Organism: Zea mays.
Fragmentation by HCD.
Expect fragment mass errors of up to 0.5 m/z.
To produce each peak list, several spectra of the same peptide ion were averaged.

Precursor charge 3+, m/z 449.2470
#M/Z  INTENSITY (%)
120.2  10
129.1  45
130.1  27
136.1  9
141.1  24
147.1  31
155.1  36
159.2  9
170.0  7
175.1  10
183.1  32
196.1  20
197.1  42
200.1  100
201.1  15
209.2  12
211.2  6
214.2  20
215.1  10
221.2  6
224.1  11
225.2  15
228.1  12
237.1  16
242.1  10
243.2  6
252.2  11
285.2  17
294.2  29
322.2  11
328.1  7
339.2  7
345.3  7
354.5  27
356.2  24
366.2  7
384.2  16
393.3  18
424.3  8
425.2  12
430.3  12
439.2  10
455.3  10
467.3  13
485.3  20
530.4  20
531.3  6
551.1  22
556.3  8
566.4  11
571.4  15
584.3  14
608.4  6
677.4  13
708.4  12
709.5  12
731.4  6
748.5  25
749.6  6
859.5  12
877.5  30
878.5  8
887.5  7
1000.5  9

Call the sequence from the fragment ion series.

Precursor m/z 449.2470 at 3+ works out to 1344.719 Da neutral mass.

y ions, from the C-terminus, starting at water plus a proton (19.018):
y1 147.1: +128.1 = K/Q
y2 294.2: +147.1 = F
y3 393.3: +99.1 = V
y4 530.4: +137.1 = H
y5 677.4: +147.0 = F
y6 748.5: +71.1 = A
y7 877.5: +129.0 = E
The last y ion falls 468.2 short of MH+, which corresponds to a stretch of undetermined residues

b series (read from the N-terminus; start 1.007, a proton):
b2 228.1: +227.1 = possibly A + R, or K/Q + V, or L/I + N (order not shown)
b3 356.2: +128.1 = K/Q

Between the cleavages of b 356.2 and y 877.5, by the precursor mass: 113.0 = L/I

That gives [227.1](K/Q)LEAFHVF(K/Q); these steps do not settle the rest. Read L as L or I.

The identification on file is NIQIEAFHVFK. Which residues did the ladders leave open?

227.1 Da is NI, whose residues add up to 227.127.
The whole peptide comes to 1344.719 Da, against 1344.719 measured.

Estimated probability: 99%
Matched peaks:
a2 200.1
y1-H2O 129.1
y3²⁺ 197.1
y1 147.1
y7 877.5
y2 294.2
y6 748.5
b3 356.2
y4 530.4
y3 393.3
y5 677.4
y7-H2O 859.5
b2 228.1
y7²⁺ 439.2
immonium F 120.2
y7 isotope 878.5
a3 328.1
y4 isotope 531.3
b2-NH3 211.2
y6-NH3 731.4
y6 isotope 749.6